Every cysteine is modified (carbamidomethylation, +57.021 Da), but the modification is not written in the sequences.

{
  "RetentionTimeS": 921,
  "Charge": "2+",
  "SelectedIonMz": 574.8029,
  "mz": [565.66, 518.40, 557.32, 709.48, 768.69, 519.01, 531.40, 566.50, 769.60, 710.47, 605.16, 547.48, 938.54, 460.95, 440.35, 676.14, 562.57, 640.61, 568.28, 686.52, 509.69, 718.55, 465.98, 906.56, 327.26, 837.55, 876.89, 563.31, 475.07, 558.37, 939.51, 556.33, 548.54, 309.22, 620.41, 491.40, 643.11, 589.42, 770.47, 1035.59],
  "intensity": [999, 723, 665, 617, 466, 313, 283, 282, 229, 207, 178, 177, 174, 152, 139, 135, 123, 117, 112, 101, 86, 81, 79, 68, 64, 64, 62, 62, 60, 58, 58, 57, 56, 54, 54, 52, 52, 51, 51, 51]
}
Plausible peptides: {"IPTQPSSQYK": "high"}
Formula: C51H81N13O17; Calculated monoisotopic mass: 1147.5873 Da; Intensity explained: 43%; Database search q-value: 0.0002; Observed mass: 1147.591 Da; Residues whose order the peaks leave open: P5-K10
Fragment ions: b4 at 440.35; y8-H2O++ at 460.95; y9++ at 518.40; precursor-H2O++ at 565.66; y6 at 709.48; y6 13C at 710.47; y7 at 837.55; y8 at 938.54; y8 13C at 939.51; y9 at 1035.59

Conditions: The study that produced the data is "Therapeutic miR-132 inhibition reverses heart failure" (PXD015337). The sample was sourced from Rattus norvegicus. Sample details: material: neonatal rat cardiomyocytes, membrane protein fraction. Proteolysis: trypsin. The spectra were recorded on Orbitrap Fusion Lumos. Fragment masses are of low resolution, good to about 0.5 m/z.